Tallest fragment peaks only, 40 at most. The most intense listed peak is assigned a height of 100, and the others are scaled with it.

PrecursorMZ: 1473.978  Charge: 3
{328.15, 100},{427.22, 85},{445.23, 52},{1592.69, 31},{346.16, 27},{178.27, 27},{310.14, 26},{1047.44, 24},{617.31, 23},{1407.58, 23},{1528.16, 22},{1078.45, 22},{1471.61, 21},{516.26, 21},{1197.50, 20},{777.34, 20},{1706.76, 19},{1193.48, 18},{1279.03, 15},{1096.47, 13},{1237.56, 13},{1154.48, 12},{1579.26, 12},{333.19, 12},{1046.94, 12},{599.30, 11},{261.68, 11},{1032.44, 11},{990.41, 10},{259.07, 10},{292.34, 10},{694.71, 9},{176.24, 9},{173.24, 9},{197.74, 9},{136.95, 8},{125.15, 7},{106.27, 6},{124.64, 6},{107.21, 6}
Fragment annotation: y3+ at 333.19, y7+ at 777.34, y9+ at 1078.45, y10+ at 1193.48, y12+ at 1407.58, y17++ at 1046.94, y18++ at 1096.47, y20++ at 1197.50, y21++ at 1279.03, b3+ at 346.16, b4+ at 445.23, b5+ at 516.26, b6+ at 617.31, b11+ at 1237.56, b3-H2O+ at 328.15, b4-H2O+ at 427.22, b6-H2O+ at 599.30, y17++ iso1 at 1047.44
Rank 1: (+42.01)-TTTVATDYDNIEIQQQYSDVNNRWDVDDWDNENSSAR
Chance of being right: 90%
Modified residues: acetylation on the N-terminus
Share of listed intensity explained: 64%
Bond coverage: 14 of 36
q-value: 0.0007
From protein: Spectrin beta chain, non-erythrocytic 1 (SPTBN1, Q01082)
Residues: 2-38
Protein's organism: Homo sapiens

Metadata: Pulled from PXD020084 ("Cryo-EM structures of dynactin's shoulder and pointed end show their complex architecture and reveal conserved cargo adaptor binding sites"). The biological source of the sample is Homo sapiens. Structural study of the dynactin complex combining cryo-EM with crosslinking mass spectrometry to build models of the shoulder and pointed end. Purified dynactin was crosslinked with BS3, digested, and crosslinked peptides were enriched by strong cation exchange and size exclusion chromatography fractionation before LC-MS/MS; crosslinks support subunit assignment. Sample conditions: run type: fraction series; material: purified dynactin complex from brain; treatment: BS3 crosslinking; dose: 1.5 mM BS3; time: 2 hours crosslinking at 4 °C; extract: peptide size exclusion crosslink enrichment; fraction: SEC fraction 9. Digestion was done with trypsin. Acquisition instrument: Orbitrap Fusion Lumos.